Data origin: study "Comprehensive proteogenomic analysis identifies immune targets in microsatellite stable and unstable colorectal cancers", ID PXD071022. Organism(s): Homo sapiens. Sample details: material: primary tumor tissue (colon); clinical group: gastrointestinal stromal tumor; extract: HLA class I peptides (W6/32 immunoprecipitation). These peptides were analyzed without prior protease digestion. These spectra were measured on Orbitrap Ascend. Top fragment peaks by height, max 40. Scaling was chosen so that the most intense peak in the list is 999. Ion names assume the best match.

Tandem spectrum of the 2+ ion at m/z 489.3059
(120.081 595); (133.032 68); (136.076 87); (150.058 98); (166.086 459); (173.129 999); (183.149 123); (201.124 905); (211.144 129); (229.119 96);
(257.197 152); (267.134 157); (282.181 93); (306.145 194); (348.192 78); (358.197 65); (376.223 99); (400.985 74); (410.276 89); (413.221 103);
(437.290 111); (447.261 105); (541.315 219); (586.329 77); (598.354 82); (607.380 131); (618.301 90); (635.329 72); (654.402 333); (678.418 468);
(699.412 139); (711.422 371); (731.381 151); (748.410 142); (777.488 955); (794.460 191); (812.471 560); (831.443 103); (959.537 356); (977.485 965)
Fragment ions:
607.380: y(5)
678.418: y(6) +A
777.488: y(7) +V
201.124: b(2) +SL
282.181: b(3)-H2O
173.129: a(2)
120.081: Imm-F
Peptide: SLVATFIVK
Est. probability: 0.55
Lower-ranked matches: SIVAYLIAK - 0.15
The evidence is split between these peptides.
Neutral mass: 976.597 Da
Likely co-fragmented peptide: KPALMLGTF/2 at m/z 489.28, with y(1) 166.086, y(2) 267.134, b(4) 410.276, b(5) 541.315, b(6) 654.402, b(7) 711.422, b(8) 812.471